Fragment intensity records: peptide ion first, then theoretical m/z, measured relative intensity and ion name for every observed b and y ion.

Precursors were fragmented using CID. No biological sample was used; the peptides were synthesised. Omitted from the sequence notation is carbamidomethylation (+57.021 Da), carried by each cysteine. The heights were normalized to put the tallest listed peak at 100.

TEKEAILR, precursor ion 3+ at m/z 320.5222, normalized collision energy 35
144.605 2 y2++
175.119 7 y1
201.147 11 y3++
231.098 9 b2
236.666 3 y4++
244.621 4 b4++
280.140 14 b5++
288.203 100 y2
301.187 3 y5++
336.682 8 b6++
359.193 1 b3
365.235 39 y6++
393.224 1 b7++
401.287 21 y3
429.756 17 y7++
472.324 6 y4
488.235 3 b4
559.272 16 b5
601.367 3 y5

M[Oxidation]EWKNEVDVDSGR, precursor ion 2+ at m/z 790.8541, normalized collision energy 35
277.085 5 b2
319.172 43 y3
434.199 14 y4
463.165 26 b3
533.268 52 y5
559.775 5 y10++
591.260 5 b4
648.295 33 y6
652.815 71 y11++
705.302 7 b5
717.336 5 y12++
747.363 33 y7
834.345 10 b6
876.406 29 y8
933.413 7 b7
990.449 100 y9
1048.440 33 b8
1118.544 33 y10
1147.509 7 b9
1262.536 26 b10
1304.623 12 y11

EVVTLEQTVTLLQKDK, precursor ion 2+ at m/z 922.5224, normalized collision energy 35
390.235 17 y3
518.293 25 y4
542.318 8 b5
631.377 50 y5
651.867 8 y11++
671.361 17 b6
708.409 25 y12++
744.461 42 y6
758.933 75 y13++
791.956 8 b14++
799.420 25 b7
808.467 100 y14++
845.509 92 y7
849.470 8 b15++
858.001 33 y15++
900.467 50 b8
944.578 50 y8
999.536 8 b9
1045.625 67 y9
1173.684 75 y10
1302.726 100 y11
1415.810 33 y12
1516.858 33 y13
1697.932 17 b15

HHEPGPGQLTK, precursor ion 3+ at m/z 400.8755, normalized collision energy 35
147.113 4 y1
202.587 2 b3++
248.160 5 y2
251.114 32 b4++
275.125 17 b2
279.625 53 b5++
322.192 100 y6++
328.151 10 b6++
350.703 3 y7++
356.662 8 b7++
361.245 4 y3
404.168 3 b3
420.691 10 b8++
463.751 2 y9++
477.233 8 b9++
489.303 4 y4
501.220 1 b4
527.757 7 b10++
546.325 18 y5
558.242 35 b5
643.377 38 y6
700.399 9 y7
797.452 2 y8

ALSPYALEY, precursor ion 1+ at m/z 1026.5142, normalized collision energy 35
424.208 1 y3
495.245 2 y4
532.277 15 b5
603.314 42 b6
658.308 2 y5
716.398 63 b7
755.361 100 y6
842.393 44 y7
845.440 93 b8